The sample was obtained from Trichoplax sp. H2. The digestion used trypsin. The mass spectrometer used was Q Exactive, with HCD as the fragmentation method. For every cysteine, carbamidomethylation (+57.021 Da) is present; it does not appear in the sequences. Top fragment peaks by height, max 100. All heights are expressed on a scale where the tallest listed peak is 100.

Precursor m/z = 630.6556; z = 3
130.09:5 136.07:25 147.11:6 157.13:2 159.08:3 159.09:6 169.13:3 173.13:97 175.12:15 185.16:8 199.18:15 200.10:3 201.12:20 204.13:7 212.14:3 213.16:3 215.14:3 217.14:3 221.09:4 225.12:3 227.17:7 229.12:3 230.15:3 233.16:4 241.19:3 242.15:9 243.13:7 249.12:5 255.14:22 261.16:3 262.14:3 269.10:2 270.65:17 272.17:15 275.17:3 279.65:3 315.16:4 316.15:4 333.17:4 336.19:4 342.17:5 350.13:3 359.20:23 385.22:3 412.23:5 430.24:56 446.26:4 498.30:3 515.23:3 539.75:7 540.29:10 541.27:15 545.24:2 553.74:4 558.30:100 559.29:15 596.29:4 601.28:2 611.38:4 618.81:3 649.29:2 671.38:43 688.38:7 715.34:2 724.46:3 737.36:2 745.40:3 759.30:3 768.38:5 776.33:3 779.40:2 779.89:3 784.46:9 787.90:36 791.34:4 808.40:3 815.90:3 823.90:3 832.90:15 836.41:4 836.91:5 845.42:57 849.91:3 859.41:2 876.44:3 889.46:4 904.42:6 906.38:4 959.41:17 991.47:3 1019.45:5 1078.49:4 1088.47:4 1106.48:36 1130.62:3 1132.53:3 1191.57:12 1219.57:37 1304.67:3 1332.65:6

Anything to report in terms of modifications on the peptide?
No modification to report.

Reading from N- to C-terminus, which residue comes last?
Arginine [R].

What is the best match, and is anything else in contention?
1. SLDGWRDEFLIQASPR - 0.99

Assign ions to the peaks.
{"175.12": "y1 +R", "272.17": "y2 +P", "359.20": "y3 +S", "430.24": "y4 +A", "558.30": "y5 +Q", "279.65": "y5^2", "671.38": "y6 +I", "336.19": "y6^2", "784.46": "y7 +L", "787.90": "y13^2", "845.42": "y14^2 +D", "201.12": "b2 +SL", "316.15": "b3 +D", "715.34": "b6 +GWR", "959.41": "b8 +DE", "1106.48": "b9 +F", "553.74": "b9^2", "1219.57": "b10 +L", "1332.65": "b11 +I", "255.14": "y2-17", "342.17": "y3-17", "412.23": "y4-18", "540.29": "y5-18", "541.27": "y5-17", "270.65": "y5-18^2", "779.40": "y13-17^2", "836.41": "y14-18^2", "836.91": "y14-17^2", "1088.47": "b9-18", "601.28": "b10-18^2", "849.91": "b15-17^2", "173.13": "a2", "1078.49": "a9", "1191.57": "a10", "159.08": "int. AS", "199.18": "int. LI-28", "200.10": "int. QA", "227.17": "int. LI", "229.12": "int. LD", "233.16": "int. FL-28", "242.15": "int. IQ", "261.16": "int. FL", "515.23": "int. DGWR", "159.09": "imm W"}

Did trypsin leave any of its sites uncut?
1 (after R6).

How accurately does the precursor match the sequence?
Expected m/z 630.6550; deviation +1.0 ppm.

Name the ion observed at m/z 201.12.
That's b2 at m/z 201.12, in other words the first 2 residues (SL), charge 1+.